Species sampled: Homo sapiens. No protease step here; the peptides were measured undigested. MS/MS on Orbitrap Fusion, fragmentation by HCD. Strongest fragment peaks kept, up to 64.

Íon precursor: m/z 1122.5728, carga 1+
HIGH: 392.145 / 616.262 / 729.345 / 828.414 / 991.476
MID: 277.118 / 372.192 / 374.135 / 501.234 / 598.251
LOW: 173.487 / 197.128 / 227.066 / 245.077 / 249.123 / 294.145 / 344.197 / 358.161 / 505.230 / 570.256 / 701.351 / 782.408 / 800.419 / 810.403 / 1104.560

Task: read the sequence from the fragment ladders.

Precursor m/z 1122.5728, charge 1+, neutral mass 1121.566 Da.

b series | from N-terminus | start H+ (1.007):
b? 372.192: +371.185 = a gap of unknown composition
b? 501.234: +129.042 = E
b? 616.262: +115.028 = D
b? 729.345: +113.083 = L/I
b? 828.414: +99.069 = V
b? 991.476: +163.062 = Y
From: last b ion; to: whole peptide (MH+ - H2O); difference: 113.09 = L/I

Partial sequence: (371.185 Da)EDLVYL. Any L could be I.

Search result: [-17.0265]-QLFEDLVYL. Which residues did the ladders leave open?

The gap of 371.185 is [-17.0265]-QLF, calculated 371.185.
Calculated mass 1121.564 Da; observed 1121.566 Da.

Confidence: 99%
Assigned peaks: 828.414 b7, 729.345 b6, 616.262 b5, 991.476 b8, 392.145 int FED, 372.192 b3, 277.118 int FE, 374.135 int FED-H2O, 501.234 b4, 598.251 b5-H2O, 1104.560 parent-H2O, 249.123 int FE-CO, 344.197 a3, 245.077 int ED, 701.351 a6, 800.419 a7, 227.066 int ED-H2O, 197.128 a2, 358.161 int EDL, 810.403 b7-H2O, 505.230 int LFED